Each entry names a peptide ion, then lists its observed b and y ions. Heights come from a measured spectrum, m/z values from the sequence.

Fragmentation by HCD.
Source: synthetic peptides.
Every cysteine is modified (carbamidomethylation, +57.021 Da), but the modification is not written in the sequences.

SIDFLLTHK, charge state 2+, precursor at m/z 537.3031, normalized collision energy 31
147.113 47 y1
201.123 53 b2
284.172 18 y2
316.150 21 b3
379.732 6 y6^2
385.219 24 y3
437.245 12 y7^2
463.219 7 b4
493.787 8 y8^2
498.303 14 y4
611.388 21 y5
758.456 25 y6
873.483 100 y7

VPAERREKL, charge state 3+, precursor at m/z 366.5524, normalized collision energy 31
132.102 1 y1
197.128 1 b2
260.197 2 y2
351.224 11 y5^2
389.239 1 y3
415.746 3 y6^2
451.264 31 y7^2
499.791 100 y8^2
545.341 1 y4
553.309 1 b5
701.442 1 y5
830.484 1 y6
901.521 1 y7

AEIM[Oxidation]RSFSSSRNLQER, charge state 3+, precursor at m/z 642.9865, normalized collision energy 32
175.119 100 y1
201.087 67 b2
314.171 6 b3
432.220 11 y3
451.744 13 y7^2
495.260 9 y8^2
538.776 10 y9^2
545.304 21 y4
612.310 41 y10^2
617.308 11 b5
634.806 14 b11^2
655.826 46 y11^2
659.347 24 y5
748.370 9 b13^2
812.399 18 b14^2
876.920 42 b15^2